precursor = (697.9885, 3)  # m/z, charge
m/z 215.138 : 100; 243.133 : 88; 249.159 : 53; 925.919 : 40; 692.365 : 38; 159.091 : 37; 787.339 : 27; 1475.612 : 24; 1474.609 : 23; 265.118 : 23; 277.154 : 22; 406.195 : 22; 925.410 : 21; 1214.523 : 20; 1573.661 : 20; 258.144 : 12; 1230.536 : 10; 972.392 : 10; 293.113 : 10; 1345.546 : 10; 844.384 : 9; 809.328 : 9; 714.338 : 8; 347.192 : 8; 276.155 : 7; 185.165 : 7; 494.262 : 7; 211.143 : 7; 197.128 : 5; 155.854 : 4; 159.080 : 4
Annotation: 276.155 y2 +EK, 347.192 y3 +A, 494.262 y4 +F, 692.365 y6 +PT, 1230.536 y11, 1345.546 y12 +D, 1474.609 y13 +E, 1573.661 y14 +V, 787.339 y14^2, 925.410 y16^2 +YI, 243.133 b2 +IE, 406.195 b3 +Y, 1214.523 b11, 258.144 y2-H2O, 215.138 a2, 249.159 YI-CO internal, 265.118 EY-CO internal, 277.154 YI internal, 293.113 EY internal, 159.091 Imm-W, 925.919 y16^2+i, 1475.612 y13+i
Candidate: IEYIVEDGASDWPTFAEK + a sodium ion in place of a proton (+21.982 Da) (site open), probability 90%
Neutral mass: 2090.944 Da

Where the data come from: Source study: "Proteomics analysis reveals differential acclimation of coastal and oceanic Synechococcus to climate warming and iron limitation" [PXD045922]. Conditions of this sample: organism: Synechococcus sp; material: cells; medium: Aquil synthetic seawater. Peptides were generated by digestion with trypsin. Spectrometer: Q Exactive.